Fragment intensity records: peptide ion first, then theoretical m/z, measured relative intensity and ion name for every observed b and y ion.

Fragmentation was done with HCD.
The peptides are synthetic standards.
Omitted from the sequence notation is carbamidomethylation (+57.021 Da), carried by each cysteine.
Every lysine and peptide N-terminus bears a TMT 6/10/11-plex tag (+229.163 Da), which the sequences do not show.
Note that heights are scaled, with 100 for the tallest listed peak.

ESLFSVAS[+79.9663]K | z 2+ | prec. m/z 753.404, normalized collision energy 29
359.213  60 "b1",
376.276  100 "y1",
446.245  34 "b2",
543.274  12 "y2",
559.329  47 "b3",
706.397  60 "b4",
793.429  34 "b5",
892.498  41 "b6",
963.535  25 "b7"

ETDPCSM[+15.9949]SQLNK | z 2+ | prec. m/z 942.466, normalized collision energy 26
359.213  7 "b1",
376.276  7 "y1",
460.260  5 "b2",
490.319  7 "y2",
575.287  100 "b3",
603.403  5 "y3",
655.326  4 "y9²⁺",
731.461  3 "y4",
818.493  4 "y5",
832.371  2 "b5",
919.403  2 "b6",
965.529  1 "y6",
1052.561  2 "y7",
1066.438  2 "b7",
1153.470  1 "b8",
1281.529  2 "b9",
1309.644  56 "y9",
1394.613  3 "b10",
1424.671  3 "y10",
1508.656  3 "b11",
1525.719  3 "y11"

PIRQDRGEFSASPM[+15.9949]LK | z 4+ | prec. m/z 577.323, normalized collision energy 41
318.701  3 "y3²⁺",
367.228  23 "y4²⁺",
376.276  100 "y1",
394.558  6 "b8³⁺",
420.250  10 "b5²⁺",
443.581  1 "b9³⁺",
472.591  12 "b10³⁺",
489.360  79 "y2",
496.270  9 "b11³⁺",
498.301  4 "b6²⁺",
525.281  19 "b12³⁺",
557.632  3 "b13³⁺",
591.333  12 "b8²⁺",
636.395  16 "y3",
656.344  11 "y10²⁺",
664.867  6 "b9²⁺",
708.383  18 "b10²⁺",
733.448  4 "y4",
743.902  18 "b11²⁺",
787.418  23 "b12²⁺",
835.944  2 "b13²⁺",
839.494  7 "b5"

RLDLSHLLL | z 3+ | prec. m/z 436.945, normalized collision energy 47
132.102  3 "y1",
193.639  4 "b1²⁺",
245.186  3 "y2",
307.695  100 "b3²⁺",
364.237  8 "b4²⁺",
386.271  7 "b1",
407.753  19 "b5²⁺",
462.282  30 "y8²⁺",
476.282  3 "b6²⁺",
499.355  2 "b2",
614.382  24 "b3",
727.466  5 "b4",
814.498  8 "b5",
923.556  2 "y8"

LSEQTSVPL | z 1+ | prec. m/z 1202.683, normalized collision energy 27
343.254  3 "b1",
430.286  2 "b2",
559.329  5 "b3",
687.387  7 "b4",
788.435  10 "b5",
875.467  30 "b6",
974.536  100 "b7",
1071.588  1 "b8"

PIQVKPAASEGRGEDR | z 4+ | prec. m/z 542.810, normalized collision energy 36
175.119  82 "y1",
290.146  38 "y2",
345.170  100 "y6²⁺",
409.691  2 "y7²⁺",
440.307  14 "b2",
453.207  2 "y8²⁺",
476.210  10 "y4",
501.269  5 "y12³⁺",
512.850  66 "b5²⁺",
534.292  9 "y13³⁺",
565.010  6 "b12³⁺",
568.366  24 "b3",
572.771  34 "y11²⁺",
576.978  8 "y14³⁺",
596.895  13 "b7²⁺",
614.673  9 "y15³⁺",
627.032  30 "b14³⁺",
632.413  12 "b8²⁺",
665.374  75 "b15³⁺",
667.434  8 "b4",
675.929  10 "b9²⁺",
740.450  43 "b10²⁺",
751.400  5 "y12²⁺",
768.961  5 "b11²⁺",
800.934  4 "y13²⁺",
864.963  5 "y14²⁺",
921.505  5 "y15²⁺"

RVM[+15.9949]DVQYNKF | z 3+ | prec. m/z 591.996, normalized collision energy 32
166.086  7 "y1",
374.205  71 "b4²⁺",
423.739  7 "b5²⁺",
487.768  43 "b6²⁺",
523.344  36 "y2",
569.300  14 "b7²⁺",
626.321  14 "b8²⁺",
637.387  79 "y3",
747.402  7 "b4",
800.450  100 "y4",
846.471  7 "b5",
928.509  36 "y5",
974.529  7 "b6",
1027.577  57 "y6"

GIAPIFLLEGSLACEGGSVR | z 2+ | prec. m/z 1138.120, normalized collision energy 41
175.119  31 "y1",
274.187  5 "y2",
287.192  97 "b1",
400.276  100 "b2",
418.241  4 "y4",
471.313  85 "b3",
475.262  36 "y5",
568.366  12 "b4",
604.305  6 "y6",
681.450  26 "b5",
764.336  7 "y7",
828.518  26 "b6",
835.373  7 "y8",
941.602  15 "b7",
948.457  6 "y9",
1054.686  5 "b8",
1092.510  25 "y11",
1221.553  7 "y12",
1334.637  8 "y13",
1447.721  5 "y14",
1594.789  5 "y15",
1804.926  6 "y17"